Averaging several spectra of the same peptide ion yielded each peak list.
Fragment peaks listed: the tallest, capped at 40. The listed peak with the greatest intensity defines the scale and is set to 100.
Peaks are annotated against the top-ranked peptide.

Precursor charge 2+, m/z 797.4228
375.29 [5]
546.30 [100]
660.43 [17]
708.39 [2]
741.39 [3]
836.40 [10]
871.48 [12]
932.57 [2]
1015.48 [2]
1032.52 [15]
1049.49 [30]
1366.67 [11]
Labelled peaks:
375.29 y3
546.30 y5
871.48 y8
1366.67 y12
836.40 b7
741.39 y7-17
Proposed peptide: NIAFYNLVIGNNNK (prob. 90%)
PTMs: none; Chemical formula: C72H112N20O21; Monoisotopic mass: 1592.8311 Da; Stretches of unproven order: N1-I2, A3-N6, V8-I9, G10-N11, N12-K14

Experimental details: Taxon: Plasmodium falciparum. The experiment used CID for fragmentation. MS2 resolution: low (0.5 m/z tolerance).